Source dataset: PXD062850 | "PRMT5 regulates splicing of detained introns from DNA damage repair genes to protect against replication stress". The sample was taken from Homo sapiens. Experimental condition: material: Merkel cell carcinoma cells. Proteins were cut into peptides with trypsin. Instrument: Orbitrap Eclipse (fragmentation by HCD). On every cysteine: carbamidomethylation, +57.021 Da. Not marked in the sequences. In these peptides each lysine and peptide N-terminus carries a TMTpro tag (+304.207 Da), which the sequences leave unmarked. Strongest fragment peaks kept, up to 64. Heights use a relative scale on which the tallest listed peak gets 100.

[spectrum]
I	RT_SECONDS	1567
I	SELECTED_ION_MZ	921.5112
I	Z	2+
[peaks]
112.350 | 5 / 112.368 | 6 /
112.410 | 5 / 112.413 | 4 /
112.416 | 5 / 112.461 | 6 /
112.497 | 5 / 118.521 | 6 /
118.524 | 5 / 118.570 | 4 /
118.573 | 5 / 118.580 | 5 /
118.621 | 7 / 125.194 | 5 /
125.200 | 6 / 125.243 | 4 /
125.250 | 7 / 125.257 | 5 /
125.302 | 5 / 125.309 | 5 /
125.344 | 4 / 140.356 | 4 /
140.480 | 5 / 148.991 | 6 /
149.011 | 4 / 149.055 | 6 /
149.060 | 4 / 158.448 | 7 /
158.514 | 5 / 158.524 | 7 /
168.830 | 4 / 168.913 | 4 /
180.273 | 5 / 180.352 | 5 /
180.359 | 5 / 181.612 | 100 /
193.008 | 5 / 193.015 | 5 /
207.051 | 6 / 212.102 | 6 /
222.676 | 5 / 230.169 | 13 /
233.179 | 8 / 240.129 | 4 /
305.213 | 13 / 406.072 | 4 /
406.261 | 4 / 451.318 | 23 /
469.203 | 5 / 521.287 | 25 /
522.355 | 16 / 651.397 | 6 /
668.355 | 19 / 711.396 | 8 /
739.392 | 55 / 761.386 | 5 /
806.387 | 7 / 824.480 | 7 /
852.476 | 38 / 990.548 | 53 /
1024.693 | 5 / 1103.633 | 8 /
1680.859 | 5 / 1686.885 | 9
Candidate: TDFALPNQEAK
Probability: 99%
PTMs: only the fixed ones
Formula: C70[13C]14H134N16[15N]4O25
Calculated monoisotopic mass: 1841.0180 Da
Share of listed intensity explained: 43%
Bond coverage: 8 of 10
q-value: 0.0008
Source protein: Volume-regulated anion channel subunit LRRC8D (LRRC8D, Q7L1W4)
Residues: 118-128
Organism: Homo sapiens
Neutral mass: 1841.008 Da
Stretches of unproven order: P6-Q8
Assigned peaks:
  739.392 b4
  990.548 y6
  852.476 b5
  521.287 b2
  451.318 y1
  668.355 b3
  522.355 y2
  305.213 tag ion
  711.396 a4
  1103.633 y7
  824.480 a5
  651.397 y3
  469.203 int(PNQE)
  406.261 b1